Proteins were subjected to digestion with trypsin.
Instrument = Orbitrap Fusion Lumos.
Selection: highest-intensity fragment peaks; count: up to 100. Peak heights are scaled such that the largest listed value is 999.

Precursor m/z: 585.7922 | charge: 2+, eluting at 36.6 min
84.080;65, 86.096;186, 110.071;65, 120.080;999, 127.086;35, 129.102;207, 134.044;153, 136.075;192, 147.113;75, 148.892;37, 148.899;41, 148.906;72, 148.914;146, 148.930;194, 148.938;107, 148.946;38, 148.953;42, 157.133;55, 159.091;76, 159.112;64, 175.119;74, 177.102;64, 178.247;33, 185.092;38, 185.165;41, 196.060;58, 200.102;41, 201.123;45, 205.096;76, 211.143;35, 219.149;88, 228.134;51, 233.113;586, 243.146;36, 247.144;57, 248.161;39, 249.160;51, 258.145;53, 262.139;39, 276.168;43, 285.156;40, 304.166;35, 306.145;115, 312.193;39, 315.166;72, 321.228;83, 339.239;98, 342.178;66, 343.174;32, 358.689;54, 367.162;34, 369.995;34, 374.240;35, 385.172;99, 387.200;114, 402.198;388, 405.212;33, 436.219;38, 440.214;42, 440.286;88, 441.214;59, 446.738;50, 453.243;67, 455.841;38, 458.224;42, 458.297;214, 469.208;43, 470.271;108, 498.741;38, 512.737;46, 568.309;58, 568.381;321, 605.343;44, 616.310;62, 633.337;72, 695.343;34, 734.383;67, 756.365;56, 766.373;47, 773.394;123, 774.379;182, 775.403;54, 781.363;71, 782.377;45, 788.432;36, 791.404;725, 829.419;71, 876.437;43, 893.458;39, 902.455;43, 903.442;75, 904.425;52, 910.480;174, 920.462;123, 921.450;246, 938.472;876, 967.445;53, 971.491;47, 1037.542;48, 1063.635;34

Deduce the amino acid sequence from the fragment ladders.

Precursor m/z 585.7922, charge 2+, neutral mass 1169.570 Da.

b fragments, read from the N-terminus, starting with one proton (1.007):
b2 243.146: +242.139 = a mass that would fit E + L/I, or K + N
b4 470.271: +227.125 = a mass that would fit A + R, or L/I + N, or Q + V
b5 633.337: +163.066 = Y
b6 734.383: +101.046 = T
b7 791.404: +57.021 = G
b8 938.472: +147.068 = F
b9 1037.542: +99.070 = V
Taking water and the last b ion from MH+ leaves 115.02 = D

Putting the steps together: <gap 242.139><gap 227.125>YTGFVD. This is not a full sequence.

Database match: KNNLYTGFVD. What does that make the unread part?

242.139 Da is KN, whose residues add up to 242.138.
227.125 Da is NL, whose residues add up to 227.127.
The whole peptide comes to 1169.572 Da, against 1169.570 measured.

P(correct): 99%
Marked peaks: 84.08 is imm K-17, 86.10 is imm L/I, 120.08 is imm F, 134.04 is y1, 136.08 is imm Y, 177.10 is int GF-28, 205.10 is int GF, 219.15 is int FV-28, 228.13 is int NL, 233.11 is y2, 243.15 is b2, 247.14 is int FV, 304.17 is int GFV, 306.15 is int TGF, 342.18 is int NNL, 358.69 is b6-18(2+), 387.20 is b7-18(2+), 405.21 is int TGFV, 453.24 is b4-17, 469.21 is int YTGF, 470.27 is b4, 605.34 is a5, 616.31 is b5-17, 633.34 is b5, 734.38 is b6, 773.39 is b7-18, 774.38 is b7-17, 791.40 is b7, 910.48 is a8, 920.46 is b8-18, 921.45 is b8-17, 938.47 is b8, 1037.54 is b9